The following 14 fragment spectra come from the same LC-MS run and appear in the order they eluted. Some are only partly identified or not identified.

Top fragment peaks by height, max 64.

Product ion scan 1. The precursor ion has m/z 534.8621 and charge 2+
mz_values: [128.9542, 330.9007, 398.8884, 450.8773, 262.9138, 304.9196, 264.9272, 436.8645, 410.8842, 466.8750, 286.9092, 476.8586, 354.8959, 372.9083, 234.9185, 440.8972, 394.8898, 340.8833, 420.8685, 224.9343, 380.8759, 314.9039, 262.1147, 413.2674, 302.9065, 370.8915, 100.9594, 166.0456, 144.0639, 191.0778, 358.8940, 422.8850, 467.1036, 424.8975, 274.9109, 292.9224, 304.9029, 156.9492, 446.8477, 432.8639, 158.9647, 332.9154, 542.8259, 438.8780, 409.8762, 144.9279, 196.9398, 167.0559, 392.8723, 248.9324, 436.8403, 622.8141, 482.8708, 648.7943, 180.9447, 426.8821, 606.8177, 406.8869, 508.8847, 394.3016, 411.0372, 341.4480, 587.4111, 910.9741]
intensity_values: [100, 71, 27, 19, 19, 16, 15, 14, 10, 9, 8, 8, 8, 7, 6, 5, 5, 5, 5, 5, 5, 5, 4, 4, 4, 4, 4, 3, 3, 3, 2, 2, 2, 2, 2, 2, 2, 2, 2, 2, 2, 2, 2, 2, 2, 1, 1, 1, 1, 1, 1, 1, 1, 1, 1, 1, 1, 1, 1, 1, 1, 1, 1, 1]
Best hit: not identified
Measured neutral mass: 1067.710 Da

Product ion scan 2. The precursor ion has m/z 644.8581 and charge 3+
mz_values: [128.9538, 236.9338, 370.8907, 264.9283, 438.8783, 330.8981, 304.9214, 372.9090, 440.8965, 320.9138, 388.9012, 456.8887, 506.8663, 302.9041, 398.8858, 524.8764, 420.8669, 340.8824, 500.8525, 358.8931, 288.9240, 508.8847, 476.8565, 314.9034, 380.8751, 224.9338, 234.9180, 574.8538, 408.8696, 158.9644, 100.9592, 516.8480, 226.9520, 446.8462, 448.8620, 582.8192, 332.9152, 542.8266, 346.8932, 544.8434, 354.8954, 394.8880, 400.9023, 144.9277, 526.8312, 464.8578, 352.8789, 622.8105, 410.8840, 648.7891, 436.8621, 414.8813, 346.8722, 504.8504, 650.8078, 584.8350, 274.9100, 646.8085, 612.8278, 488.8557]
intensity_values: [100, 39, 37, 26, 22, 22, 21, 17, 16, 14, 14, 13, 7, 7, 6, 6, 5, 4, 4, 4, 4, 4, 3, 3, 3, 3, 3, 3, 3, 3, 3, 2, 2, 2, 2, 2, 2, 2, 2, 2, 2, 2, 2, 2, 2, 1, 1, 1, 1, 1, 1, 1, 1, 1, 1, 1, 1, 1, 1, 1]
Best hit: none found
Measured neutral mass: 1931.552 Da

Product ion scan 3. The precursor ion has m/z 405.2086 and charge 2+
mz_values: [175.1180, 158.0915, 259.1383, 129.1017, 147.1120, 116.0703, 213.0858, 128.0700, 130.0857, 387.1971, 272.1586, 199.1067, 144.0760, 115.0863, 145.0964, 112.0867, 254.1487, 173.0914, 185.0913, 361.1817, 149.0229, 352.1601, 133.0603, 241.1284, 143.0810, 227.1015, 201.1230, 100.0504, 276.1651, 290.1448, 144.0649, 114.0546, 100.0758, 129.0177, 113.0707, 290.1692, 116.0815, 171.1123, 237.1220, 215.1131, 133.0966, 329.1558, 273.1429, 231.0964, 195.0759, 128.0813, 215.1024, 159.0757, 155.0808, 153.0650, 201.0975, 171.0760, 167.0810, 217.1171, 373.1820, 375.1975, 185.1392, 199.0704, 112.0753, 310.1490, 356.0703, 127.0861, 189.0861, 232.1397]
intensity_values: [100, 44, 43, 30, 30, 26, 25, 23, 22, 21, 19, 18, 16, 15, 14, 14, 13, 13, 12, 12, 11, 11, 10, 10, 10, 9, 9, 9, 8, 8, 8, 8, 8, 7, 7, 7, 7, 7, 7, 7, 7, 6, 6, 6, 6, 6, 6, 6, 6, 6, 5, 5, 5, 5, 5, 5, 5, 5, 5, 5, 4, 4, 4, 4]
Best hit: no confident match
Measured neutral mass: 808.403 Da

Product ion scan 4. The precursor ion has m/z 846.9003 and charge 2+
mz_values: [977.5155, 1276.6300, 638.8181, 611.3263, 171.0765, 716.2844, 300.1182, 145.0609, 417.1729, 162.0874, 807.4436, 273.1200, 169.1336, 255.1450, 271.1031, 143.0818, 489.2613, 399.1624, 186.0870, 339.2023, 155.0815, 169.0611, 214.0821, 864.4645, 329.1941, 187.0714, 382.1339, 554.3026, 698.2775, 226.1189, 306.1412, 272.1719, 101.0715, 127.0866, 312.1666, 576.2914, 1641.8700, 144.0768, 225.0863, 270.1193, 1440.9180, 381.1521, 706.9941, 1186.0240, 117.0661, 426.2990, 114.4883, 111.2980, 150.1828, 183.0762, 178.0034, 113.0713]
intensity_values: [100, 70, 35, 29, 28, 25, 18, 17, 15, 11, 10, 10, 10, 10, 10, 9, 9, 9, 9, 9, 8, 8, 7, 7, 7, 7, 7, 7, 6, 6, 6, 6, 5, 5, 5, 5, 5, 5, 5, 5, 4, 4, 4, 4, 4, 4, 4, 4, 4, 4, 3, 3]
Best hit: unassigned
Measured neutral mass: 1691.786 Da

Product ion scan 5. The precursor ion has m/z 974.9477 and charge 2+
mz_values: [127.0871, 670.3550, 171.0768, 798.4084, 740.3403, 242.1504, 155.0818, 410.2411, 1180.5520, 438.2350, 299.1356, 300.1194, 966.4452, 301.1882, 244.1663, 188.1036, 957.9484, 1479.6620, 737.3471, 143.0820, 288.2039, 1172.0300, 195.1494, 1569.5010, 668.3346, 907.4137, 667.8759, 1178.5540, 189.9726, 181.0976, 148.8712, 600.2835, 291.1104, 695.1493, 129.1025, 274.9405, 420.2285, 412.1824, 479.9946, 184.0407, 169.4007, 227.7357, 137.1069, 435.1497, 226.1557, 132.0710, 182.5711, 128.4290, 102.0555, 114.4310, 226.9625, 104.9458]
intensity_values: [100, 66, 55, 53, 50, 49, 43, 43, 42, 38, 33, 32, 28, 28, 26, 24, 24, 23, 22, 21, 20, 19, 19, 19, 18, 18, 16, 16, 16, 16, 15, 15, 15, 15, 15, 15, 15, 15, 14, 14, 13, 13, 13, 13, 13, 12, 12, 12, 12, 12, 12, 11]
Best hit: unidentified
Measured neutral mass: 1947.881 Da

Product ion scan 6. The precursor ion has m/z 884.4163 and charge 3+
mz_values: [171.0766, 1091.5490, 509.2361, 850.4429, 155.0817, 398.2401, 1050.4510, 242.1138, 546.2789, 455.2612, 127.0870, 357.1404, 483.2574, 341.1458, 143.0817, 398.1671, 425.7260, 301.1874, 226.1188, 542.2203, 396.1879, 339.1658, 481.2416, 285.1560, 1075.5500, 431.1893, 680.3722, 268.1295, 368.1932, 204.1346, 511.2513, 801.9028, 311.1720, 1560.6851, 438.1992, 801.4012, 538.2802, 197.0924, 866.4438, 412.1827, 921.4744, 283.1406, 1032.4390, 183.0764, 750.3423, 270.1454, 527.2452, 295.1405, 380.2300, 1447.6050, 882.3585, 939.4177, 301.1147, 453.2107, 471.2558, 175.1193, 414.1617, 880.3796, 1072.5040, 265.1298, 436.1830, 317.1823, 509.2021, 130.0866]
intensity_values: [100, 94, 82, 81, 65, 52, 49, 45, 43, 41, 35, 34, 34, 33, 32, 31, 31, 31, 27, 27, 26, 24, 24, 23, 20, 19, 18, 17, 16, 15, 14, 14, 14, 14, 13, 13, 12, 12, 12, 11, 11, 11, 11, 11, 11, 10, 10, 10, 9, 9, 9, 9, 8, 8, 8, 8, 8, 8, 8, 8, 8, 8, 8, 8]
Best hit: no confident match
Measured neutral mass: 2650.227 Da

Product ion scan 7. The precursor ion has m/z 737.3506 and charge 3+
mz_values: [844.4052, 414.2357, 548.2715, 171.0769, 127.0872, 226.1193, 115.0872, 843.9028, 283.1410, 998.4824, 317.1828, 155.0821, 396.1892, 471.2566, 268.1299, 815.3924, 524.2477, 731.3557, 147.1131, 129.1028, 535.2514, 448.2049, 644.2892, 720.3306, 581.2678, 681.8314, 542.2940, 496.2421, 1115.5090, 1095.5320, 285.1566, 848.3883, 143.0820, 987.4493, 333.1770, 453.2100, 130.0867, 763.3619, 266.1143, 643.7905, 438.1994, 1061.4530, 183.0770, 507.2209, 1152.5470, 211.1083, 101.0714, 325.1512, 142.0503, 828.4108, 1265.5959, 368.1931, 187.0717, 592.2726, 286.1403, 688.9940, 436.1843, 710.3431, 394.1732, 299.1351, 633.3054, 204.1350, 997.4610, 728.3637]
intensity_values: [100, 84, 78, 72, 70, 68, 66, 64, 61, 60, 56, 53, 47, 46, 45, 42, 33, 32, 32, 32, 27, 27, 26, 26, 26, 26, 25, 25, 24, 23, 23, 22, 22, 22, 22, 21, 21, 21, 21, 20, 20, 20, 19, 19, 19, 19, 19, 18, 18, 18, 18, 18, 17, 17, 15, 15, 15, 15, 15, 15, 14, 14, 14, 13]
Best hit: no peptide assigned
Measured neutral mass: 2209.030 Da

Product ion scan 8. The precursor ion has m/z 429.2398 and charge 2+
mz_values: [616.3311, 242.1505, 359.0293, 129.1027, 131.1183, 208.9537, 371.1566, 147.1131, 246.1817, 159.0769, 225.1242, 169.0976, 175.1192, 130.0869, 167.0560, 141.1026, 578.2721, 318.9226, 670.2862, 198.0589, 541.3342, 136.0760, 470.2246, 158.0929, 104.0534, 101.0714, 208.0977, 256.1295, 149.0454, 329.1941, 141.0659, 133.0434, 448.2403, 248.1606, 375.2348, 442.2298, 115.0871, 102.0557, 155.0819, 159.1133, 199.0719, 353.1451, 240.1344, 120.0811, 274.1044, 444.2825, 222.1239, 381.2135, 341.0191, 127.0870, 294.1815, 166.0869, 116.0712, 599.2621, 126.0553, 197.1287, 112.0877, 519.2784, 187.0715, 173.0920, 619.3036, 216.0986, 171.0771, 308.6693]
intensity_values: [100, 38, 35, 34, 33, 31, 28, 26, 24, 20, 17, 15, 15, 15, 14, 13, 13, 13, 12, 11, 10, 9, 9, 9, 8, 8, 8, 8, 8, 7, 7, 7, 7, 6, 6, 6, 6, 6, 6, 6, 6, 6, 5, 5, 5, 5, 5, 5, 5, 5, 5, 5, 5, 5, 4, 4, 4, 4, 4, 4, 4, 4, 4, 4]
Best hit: IQPASDVK
Reliability: good, 85%
Alternatives: n/a
Monoisotopic mass: 856.4654 Da; Matched intensity: 43%; Protein: Prion-like-, putative (Bma-ketn-1, A0A4E9FQM8); Protein positions: 1291-1298; Measured neutral mass: 856.465 Da
Peak assignments: 101.0714 [imm. Q]; 129.1027 [y1-18]; 130.0869 [y1-17]; 147.1131 [y1]; 225.1242 [b2-17]; 242.1505 [b2]; 246.1817 [y2]; 256.1295 [int. PAS]; 274.1044 [int. ASD]; 308.6693 [y6(2+)]; 371.1566 [int. PASD]; 448.2403 [y4]; 470.2246 [int. PASDV]; 519.2784 [y5]; 616.3311 [y6]

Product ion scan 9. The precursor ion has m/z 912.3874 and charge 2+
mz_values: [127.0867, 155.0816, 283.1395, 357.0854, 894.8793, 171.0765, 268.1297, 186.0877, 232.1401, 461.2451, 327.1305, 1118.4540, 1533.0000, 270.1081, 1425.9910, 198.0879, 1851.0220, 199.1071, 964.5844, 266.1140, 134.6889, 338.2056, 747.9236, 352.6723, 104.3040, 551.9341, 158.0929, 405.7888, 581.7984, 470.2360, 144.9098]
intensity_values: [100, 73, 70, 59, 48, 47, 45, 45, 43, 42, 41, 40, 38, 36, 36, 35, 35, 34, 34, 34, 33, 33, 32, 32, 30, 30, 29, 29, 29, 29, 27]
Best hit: not identified
Measured neutral mass: 1822.760 Da

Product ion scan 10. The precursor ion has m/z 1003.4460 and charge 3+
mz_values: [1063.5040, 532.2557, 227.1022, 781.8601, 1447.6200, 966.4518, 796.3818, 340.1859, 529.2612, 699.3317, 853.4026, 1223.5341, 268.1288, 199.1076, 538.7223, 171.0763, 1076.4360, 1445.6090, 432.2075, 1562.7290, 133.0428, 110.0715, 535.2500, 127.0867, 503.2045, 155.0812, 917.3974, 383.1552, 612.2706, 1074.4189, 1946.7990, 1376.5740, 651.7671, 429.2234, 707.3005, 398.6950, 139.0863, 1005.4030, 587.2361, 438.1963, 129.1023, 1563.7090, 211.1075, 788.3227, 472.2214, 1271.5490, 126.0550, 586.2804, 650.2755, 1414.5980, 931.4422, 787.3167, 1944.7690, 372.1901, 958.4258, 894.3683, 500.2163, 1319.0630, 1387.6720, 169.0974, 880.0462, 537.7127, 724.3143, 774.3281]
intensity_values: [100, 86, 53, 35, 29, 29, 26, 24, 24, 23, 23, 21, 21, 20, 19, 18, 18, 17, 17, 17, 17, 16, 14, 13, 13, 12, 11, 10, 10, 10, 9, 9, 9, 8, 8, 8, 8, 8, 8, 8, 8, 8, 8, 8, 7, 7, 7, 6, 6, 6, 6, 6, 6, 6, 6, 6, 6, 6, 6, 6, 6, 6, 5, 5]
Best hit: no reliable match
Measured neutral mass: 3007.316 Da

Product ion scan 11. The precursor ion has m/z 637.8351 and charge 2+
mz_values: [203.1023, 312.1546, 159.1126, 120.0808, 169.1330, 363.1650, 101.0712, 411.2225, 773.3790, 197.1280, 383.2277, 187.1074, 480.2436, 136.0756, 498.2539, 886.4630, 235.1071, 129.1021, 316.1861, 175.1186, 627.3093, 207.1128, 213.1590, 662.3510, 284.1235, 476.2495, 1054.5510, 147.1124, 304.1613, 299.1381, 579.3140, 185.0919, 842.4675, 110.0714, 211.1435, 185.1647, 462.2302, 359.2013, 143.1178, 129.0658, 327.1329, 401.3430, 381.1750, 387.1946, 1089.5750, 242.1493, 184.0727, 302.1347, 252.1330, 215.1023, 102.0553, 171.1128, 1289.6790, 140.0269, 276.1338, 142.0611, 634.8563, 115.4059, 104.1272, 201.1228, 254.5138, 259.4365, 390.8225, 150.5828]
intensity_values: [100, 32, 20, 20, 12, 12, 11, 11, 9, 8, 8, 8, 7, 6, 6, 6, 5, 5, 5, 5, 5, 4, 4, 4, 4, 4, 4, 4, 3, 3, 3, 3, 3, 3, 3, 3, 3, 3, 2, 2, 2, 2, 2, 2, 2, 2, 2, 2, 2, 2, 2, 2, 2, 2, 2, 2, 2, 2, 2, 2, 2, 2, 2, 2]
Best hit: SVPVDVSFQLPS
Reliability: good, 90%
Alternatives: n/a
Monoisotopic mass: 1273.6554 Da; Matched intensity: 73%; Protein: Succinate--CoA ligase [ADP-forming] subunit beta, mitochondrial (bma-suca-1, A0A0K0JDI4); Protein positions: 423-434; Measured neutral mass: 1273.656 Da
Peak assignments: 101.0712 [imm. Q]; 120.0808 [imm. F]; 159.1126 [a2]; 169.1330 [int. VP-28]; 185.0919 [y2-18]; 187.1074 [b2]; 197.1280 [int. VP]; 203.1023 [y2]; 207.1128 [int. SF-28]; 211.1435 [int. LP]; 215.1023 [int. VD]; 235.1071 [int. SF]; 242.1493 [int. QL]; 276.1338 [int. FQ]; 284.1235 [int. DVS-18]; 302.1347 [int. DVS]; 312.1546 [int. PVD]; 316.1861 [y3]; 363.1650 [int. SFQ]; 383.2277 [b4]; 411.2225 [int. VPVD]; 462.2302 [int. VSFQ]; 476.2495 [int. SFQL]; 480.2436 [b5-18]; 498.2539 [b5]; 579.3140 [b6-18]; 1054.5510 [b10-18]

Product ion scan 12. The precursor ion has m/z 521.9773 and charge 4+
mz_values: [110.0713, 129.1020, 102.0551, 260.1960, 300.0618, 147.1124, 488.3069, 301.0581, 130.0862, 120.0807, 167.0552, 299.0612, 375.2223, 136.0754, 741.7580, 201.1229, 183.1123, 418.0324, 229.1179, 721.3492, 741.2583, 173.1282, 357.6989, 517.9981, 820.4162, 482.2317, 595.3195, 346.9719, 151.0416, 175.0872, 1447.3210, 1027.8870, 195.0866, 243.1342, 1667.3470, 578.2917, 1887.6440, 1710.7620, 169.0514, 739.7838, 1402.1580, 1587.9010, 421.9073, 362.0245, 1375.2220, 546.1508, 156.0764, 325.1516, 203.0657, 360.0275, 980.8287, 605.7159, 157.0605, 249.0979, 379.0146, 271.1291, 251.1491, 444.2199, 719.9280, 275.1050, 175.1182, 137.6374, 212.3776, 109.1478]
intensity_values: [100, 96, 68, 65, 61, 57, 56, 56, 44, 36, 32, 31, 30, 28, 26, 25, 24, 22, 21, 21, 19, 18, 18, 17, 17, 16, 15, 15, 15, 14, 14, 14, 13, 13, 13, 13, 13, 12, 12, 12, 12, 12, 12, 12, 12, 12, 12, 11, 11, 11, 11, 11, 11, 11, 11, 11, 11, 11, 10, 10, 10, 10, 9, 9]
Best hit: not identified
Measured neutral mass: 2083.880 Da

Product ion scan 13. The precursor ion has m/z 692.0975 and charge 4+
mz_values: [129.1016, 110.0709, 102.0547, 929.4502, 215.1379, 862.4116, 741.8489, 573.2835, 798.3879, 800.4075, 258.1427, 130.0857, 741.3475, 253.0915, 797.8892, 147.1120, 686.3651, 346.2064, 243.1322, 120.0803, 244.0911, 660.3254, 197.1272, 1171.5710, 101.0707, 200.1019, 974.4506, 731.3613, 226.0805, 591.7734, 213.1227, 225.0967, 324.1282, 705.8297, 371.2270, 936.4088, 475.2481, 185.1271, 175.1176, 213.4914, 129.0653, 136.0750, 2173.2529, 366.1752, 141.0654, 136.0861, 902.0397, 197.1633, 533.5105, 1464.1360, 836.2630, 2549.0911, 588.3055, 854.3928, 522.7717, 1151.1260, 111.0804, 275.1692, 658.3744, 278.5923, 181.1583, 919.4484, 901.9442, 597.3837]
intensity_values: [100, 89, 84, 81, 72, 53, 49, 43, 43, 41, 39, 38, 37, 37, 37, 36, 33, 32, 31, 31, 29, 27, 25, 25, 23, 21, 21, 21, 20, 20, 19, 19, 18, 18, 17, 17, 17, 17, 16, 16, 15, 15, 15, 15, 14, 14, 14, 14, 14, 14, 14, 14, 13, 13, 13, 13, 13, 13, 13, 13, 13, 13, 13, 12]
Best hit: unassigned
Measured neutral mass: 2764.361 Da

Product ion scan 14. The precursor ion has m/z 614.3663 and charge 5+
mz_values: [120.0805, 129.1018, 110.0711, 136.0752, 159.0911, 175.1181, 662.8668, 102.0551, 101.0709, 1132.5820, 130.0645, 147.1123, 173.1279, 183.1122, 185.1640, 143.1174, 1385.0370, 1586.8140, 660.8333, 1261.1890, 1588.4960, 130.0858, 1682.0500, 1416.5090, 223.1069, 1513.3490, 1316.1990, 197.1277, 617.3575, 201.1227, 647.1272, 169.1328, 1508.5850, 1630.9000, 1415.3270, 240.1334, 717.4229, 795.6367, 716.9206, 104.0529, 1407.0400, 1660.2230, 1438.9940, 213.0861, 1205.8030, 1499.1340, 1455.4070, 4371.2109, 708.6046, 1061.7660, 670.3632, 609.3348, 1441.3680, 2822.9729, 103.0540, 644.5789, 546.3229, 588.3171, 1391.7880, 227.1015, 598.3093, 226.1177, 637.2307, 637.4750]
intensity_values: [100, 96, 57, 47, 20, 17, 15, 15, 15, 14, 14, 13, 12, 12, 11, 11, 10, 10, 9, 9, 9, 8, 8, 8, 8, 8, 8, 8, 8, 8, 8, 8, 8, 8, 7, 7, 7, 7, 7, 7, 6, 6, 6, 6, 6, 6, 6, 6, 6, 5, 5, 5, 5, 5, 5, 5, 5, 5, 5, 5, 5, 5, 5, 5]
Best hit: not identified
Measured neutral mass: 3066.795 Da

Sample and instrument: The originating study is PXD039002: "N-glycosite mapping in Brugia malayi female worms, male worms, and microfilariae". Organism of origin: Brugia malayi. Protein cleavage by trypsin. The experiment used Q Exactive as its mass spectrometer.